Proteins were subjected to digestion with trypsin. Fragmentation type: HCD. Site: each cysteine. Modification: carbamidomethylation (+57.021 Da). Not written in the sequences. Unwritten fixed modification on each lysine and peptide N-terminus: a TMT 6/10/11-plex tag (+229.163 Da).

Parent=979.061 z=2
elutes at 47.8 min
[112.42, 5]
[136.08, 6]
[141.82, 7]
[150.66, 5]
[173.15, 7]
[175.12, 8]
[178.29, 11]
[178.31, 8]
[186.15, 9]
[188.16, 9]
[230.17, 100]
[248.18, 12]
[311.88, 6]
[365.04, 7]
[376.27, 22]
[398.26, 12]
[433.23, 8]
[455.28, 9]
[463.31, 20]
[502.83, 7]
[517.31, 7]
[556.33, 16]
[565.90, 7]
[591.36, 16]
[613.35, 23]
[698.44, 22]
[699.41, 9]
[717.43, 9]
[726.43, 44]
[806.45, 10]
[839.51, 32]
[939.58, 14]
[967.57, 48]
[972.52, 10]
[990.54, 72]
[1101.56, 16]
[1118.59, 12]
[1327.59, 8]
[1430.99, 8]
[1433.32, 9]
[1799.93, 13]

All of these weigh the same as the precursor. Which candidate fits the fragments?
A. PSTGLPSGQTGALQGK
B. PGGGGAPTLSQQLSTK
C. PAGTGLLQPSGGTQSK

C; PAGTGLLQPSGGTQSK. Count of matched b and y ions: 1 for A, 1 for B and 13 for C.

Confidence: near certain
Peak labels: 230.17 (intact tag), 990.54 (y8), 967.57 (b8), 726.43 (b6), 839.51 (b7), 613.35 (b5), 698.44 (a6), 376.27 (y1), 463.31 (y2), 556.33 (b4), 591.36 (y3), 939.58 (a8), 398.26 (b2), 1118.59 (y9), 972.52 (y8-H2O), 806.45 (y6), 455.28 (b3)